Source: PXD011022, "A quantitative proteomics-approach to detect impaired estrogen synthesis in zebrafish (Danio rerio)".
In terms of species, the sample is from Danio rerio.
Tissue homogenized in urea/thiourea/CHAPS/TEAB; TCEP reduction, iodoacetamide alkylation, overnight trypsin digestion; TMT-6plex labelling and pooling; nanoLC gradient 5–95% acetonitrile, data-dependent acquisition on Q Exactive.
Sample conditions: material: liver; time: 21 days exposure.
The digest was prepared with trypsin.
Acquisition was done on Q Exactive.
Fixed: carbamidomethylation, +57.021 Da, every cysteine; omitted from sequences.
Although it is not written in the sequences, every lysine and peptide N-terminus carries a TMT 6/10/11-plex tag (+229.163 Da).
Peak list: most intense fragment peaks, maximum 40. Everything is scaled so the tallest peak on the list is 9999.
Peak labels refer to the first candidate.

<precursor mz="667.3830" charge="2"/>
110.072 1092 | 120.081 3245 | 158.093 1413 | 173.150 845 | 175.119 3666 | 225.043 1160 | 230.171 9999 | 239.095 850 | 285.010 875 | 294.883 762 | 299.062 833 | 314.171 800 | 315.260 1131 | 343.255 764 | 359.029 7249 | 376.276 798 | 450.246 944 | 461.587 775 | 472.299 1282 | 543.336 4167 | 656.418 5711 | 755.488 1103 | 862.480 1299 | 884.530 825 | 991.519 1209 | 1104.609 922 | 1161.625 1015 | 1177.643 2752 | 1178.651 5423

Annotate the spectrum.
120.08 is immonium F; 158.09 is y1-NH3; 175.12 is y1; 230.17 is tag ion; 314.17 is EAL internal; 315.26 is a1; 343.26 is b1; 450.25 is y3; 472.30 is b2; 543.34 is b3; 656.42 is b4; 755.49 is b5; 862.48 is y7; 884.53 is b6; 991.52 is y8

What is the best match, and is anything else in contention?
IEALVEQFR
Confidence: 0.99
Other possibilities: none close

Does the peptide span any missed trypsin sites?
Missed sites: 0.